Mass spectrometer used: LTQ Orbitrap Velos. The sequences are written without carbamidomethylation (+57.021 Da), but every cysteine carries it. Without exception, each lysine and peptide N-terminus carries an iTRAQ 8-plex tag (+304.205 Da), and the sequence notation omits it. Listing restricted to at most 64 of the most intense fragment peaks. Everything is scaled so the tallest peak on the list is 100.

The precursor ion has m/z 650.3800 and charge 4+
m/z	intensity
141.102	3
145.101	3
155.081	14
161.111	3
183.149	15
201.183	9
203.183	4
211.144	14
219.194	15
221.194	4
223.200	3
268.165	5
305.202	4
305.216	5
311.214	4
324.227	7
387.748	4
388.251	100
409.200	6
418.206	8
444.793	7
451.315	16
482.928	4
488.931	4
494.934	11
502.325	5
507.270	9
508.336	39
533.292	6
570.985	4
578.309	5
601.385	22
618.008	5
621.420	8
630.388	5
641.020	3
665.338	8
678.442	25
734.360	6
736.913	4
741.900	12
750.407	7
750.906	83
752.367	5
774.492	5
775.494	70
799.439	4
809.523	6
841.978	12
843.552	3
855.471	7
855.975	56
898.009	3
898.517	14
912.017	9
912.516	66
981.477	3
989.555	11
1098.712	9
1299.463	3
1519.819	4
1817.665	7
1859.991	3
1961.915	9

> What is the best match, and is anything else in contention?
SDASSTQSKPIIPGIGK (near certain)

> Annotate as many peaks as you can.
155.081 int(PG); 183.149 int(PI-CO); 211.144 int(PI); 268.165 int(IPG); 305.216 whole tag; 311.214 y3++; 324.227 int(PII); 388.251 y5++; 444.793 y6++; 451.315 y1; 507.270 b2; 508.336 y2; 578.309 b3; 621.420 y3; 665.338 b4; 678.442 y4; 734.360 b5-H2O; 741.900 b9-H2O++; 750.906 b9++; 752.367 b5; 775.494 y5; 799.439 b10++; 809.523 y10++; 855.975 b11++; 912.516 b12++; 981.477 b7; 989.555 b14++; 1098.712 y8

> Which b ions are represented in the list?
b2, b3, b4, b5, b7, b9, b10, b11, b12 and b14.

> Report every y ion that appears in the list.
y1, y2, y3, y4, y5, y6, y8 and y10.

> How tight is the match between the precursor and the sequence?
A theoretical m/z of 650.3862 puts the error at -9.5 ppm.

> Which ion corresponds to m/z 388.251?
That's y5++ at m/z 388.251, in other words the last 5 residues (PGIGK), charge 2+.